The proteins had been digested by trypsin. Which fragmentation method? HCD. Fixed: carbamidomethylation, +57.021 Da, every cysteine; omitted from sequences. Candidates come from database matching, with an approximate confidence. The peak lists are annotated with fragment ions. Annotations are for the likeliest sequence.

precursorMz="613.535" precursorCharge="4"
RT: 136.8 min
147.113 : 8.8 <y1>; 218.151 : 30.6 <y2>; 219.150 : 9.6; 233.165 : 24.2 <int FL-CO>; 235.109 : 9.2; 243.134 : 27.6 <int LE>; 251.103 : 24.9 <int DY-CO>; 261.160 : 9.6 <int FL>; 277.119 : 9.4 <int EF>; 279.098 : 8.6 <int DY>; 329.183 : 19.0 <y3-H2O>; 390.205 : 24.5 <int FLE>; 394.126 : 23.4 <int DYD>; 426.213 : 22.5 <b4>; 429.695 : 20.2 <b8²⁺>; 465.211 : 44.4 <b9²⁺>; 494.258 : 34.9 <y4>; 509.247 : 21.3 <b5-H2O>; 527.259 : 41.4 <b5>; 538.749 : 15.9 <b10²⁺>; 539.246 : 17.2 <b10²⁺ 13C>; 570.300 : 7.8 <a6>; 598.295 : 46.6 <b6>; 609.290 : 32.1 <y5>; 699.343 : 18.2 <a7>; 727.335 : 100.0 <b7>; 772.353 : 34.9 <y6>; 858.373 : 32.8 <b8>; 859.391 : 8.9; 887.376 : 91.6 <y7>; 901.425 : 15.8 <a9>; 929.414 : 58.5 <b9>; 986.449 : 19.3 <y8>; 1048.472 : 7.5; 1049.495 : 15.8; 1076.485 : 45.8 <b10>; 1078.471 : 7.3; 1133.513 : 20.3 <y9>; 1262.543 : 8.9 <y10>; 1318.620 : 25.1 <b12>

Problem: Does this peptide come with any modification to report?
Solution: None to report.

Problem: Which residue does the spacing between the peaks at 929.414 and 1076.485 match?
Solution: The spacing of 147.071 matches phenylalanine (F), whose residue mass is 147.068.

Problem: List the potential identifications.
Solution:
1. RPGDTAEMAFLEFVDYDFEAK - firm, 99%

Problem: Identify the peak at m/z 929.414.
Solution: That peak, m/z 929.414, is b9: the first 9 residues (RPGDTAEMA), charge 1+.

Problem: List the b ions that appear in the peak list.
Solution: b4, b5, b6, b7, b8, b9, b10 and b12.